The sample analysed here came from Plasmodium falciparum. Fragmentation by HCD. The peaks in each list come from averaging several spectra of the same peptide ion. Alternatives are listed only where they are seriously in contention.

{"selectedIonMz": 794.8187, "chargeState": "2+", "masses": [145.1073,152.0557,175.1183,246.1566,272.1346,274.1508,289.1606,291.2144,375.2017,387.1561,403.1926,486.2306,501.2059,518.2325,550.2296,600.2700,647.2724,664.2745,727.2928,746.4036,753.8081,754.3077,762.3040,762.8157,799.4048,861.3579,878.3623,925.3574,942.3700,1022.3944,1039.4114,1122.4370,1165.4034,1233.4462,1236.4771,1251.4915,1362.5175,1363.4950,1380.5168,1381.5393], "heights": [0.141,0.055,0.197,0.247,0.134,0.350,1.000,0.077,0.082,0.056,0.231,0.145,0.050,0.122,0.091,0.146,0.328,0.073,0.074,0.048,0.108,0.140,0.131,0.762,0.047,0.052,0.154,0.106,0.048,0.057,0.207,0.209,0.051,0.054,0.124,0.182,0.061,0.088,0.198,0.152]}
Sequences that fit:
1. [iTRAQ4plex]-EEM[Oxidation]NYDENDNR, probability 99%
Modifications: an iTRAQ 4-plex tag on the N-terminus and oxidation on M3
Share of listed intensity explained: 82%
Stretches of unproven order: N8-D9
Fragment ions: 145.1073 = cleaved tag; 175.1183 = y(1); 246.1566 = a(1); 272.1346 = y(2)-NH3; 274.1508 = b(1); 289.1606 = y(2); 375.2017 = a(2); 387.1561 = y(3)-NH3; 403.1926 = b(2); 486.2306 = b(3)-CH4SO; 501.2059 = y(4)-NH3; 518.2325 = y(4); 550.2296 = b(3); 600.2700 = b(4)-CH4SO; 647.2724 = y(5); 664.2745 = b(4); 762.3040 = y(6); 762.8157 = parent-CH4SO 2+; 878.3623 = b(6)-CH4SO; 925.3574 = y(7); 942.3700 = b(6); 1022.3944 = y(8)-NH3; 1039.4114 = y(8); 1122.4370 = y(9)-CH4SO; 1236.4771 = b(9)-CH4SO; 1251.4915 = y(10)-CH4SO